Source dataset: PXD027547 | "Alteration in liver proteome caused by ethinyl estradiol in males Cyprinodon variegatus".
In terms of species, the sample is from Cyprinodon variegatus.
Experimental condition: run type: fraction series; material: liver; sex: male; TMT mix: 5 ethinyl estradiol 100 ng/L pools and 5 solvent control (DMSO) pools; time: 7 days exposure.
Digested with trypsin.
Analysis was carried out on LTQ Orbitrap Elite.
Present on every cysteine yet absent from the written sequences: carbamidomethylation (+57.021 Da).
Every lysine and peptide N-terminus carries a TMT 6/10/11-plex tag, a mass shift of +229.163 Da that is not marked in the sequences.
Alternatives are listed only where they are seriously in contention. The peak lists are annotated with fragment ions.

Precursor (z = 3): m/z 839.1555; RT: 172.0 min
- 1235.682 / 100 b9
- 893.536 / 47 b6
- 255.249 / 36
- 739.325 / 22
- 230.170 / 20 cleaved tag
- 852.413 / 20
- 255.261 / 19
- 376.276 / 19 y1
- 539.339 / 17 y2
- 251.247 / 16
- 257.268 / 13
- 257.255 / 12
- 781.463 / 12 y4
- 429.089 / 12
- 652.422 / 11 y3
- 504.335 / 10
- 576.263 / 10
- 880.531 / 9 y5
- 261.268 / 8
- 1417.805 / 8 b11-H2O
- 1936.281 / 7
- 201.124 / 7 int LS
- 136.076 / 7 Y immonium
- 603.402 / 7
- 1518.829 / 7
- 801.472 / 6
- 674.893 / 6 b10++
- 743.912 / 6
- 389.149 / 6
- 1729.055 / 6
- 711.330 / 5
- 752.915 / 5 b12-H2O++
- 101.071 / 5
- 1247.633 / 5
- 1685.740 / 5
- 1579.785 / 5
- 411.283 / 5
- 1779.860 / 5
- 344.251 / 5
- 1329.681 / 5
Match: RPPVVDINDLSSLVEIYK (0.90)
Elemental formula: C109[13C]8H193N25[15N]2O33 | Calculated mass: 2514.4463 Da | Precursor mass error: -0.7 ppm | Bonds covered: 8 of 17 | Precursor neutral mass: 2514.445 Da | Specificity: one end was not made by the enzyme